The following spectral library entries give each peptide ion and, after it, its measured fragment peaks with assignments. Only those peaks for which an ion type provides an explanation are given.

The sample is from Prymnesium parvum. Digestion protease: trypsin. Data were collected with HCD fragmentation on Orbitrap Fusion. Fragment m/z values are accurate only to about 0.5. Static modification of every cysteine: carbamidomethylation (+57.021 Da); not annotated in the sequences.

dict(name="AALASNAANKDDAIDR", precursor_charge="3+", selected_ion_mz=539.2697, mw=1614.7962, mz_values=[143.09, 157.19, 175.10, 256.17, 290.01, 403.15, 414.20, 474.20, 509.31, 589.23, 601.77, 645.38, 680.78, 704.23, 737.31, 832.40, 946.50, 1017.39], intensity_values=[75, 45, 45, 44, 21, 14, 9, 24, 9, 15, 16, 100, 94, 27, 41, 16, 29, 13], annotation=["b2", "y1-H2O", "y1", "b3", "y2", "y3", "b5", "y4", "y9^2", "y5", "y11^2", "y12^2", "y13^2", "y6", "y14^2", "y7", "y8", "y9"])
How sure: very high